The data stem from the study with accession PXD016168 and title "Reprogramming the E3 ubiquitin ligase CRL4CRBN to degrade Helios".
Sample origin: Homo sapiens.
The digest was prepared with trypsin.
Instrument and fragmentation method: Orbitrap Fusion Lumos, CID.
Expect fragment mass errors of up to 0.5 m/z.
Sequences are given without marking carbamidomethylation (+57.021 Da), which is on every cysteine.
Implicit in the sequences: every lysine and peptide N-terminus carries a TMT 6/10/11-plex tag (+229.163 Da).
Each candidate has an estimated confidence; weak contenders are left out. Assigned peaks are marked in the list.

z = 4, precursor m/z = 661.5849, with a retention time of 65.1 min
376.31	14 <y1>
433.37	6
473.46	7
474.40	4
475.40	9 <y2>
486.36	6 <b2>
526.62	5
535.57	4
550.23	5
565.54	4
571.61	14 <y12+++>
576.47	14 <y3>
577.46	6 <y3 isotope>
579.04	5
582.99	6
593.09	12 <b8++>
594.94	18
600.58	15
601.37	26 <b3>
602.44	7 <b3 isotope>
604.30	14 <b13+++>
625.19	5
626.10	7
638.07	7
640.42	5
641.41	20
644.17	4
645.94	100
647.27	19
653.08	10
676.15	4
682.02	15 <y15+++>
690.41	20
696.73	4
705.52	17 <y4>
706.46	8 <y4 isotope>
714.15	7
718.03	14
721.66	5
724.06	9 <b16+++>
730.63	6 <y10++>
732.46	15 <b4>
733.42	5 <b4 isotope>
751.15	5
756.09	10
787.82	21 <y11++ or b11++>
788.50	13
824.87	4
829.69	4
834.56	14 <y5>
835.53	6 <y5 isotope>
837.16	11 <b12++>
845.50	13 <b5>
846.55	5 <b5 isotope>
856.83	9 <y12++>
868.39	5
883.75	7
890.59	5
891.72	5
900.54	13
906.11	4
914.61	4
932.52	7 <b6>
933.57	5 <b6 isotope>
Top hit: QQDMISHDELM[Oxidation]VHEETVK
Assignment confidence: secure
Modifications: oxidation on M11 | Chemical formula: C106[13C]8H185N27[15N]2O38S2 | Matched intensity: 43% | Protein match: Zinc finger protein 148 (ZNF148, Q9UQR1) | Location: 71-88 | Species: Homo sapiens